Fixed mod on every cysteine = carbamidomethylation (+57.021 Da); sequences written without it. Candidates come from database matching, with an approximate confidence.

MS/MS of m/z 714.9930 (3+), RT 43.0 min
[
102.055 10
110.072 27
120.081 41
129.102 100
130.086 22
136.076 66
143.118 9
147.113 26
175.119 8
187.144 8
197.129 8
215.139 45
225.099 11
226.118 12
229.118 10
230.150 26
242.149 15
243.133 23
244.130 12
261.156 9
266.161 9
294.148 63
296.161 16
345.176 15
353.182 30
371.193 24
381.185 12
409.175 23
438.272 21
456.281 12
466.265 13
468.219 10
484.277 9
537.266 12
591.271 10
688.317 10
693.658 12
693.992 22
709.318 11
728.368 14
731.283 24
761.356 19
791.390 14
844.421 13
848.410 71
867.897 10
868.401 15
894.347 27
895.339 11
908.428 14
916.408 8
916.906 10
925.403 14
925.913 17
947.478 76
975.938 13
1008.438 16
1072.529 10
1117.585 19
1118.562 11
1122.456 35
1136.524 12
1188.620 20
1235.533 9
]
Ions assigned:
y1 +K 147.11
y2 +M[+15.9949] 294.15
y3 +N[+0.9840] 409.18
y4 +K 537.27
y6 +SH 761.36
y6^2+ 381.19
y7 +F 908.43
y9 +DL 1136.52
b2 +KD 244.13
b6 731.28
b7 +Y 894.35
b9 +LD 1122.46
b10 +L 1235.53
b14^2+ 867.90
b15^2+ +N[+0.9840] 925.40
y1-H2O 129.10
y1-NH3 130.09
y2-CH4SO 230.15
y3-CH4SO 345.18
b2-H2O 226.12
b15-H2O^2+ 916.41
b15-NH3^2+ 916.91
precursor-CH4SO^3+ 693.66
precursor-NH3^3+ 709.32
int(SHKN[+0.9840]) 468.22
Imm-E 102.06
Imm-H 110.07
Imm-F 120.08
Imm-Y 136.08
precursor-CH4SO^3+ iso1 693.99
b14^2+ iso1 868.40
b15^2+ iso1 925.91
Best match: KDDEENYLDLFSHKN[+0.9840]M[+15.9949]K
Probability: 99%
PTMs: deamidation on N15 and oxidation on M16
Chemical formula: C92H139N23O34S
Calculated monoisotopic mass: 2141.9576 Da
Precursor error: -0.2 ppm
Explained intensity: 56%
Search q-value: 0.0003
Source protein: KH domain-containing, RNA-binding, signal transduction-associated protein 1 (Khdrbs1, Q60749)
Taxon: Mus musculus
Residues the ladder does not order: K1-D2, D3-N6, S12-H13

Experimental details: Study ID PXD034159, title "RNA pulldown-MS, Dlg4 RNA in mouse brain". Source species: Mus musculus. The sample: material: brain lysate; extract: RNA pulldown eluate (biotin elution). enzyme=trypsin. Mass spectrometer used: Q Exactive HF.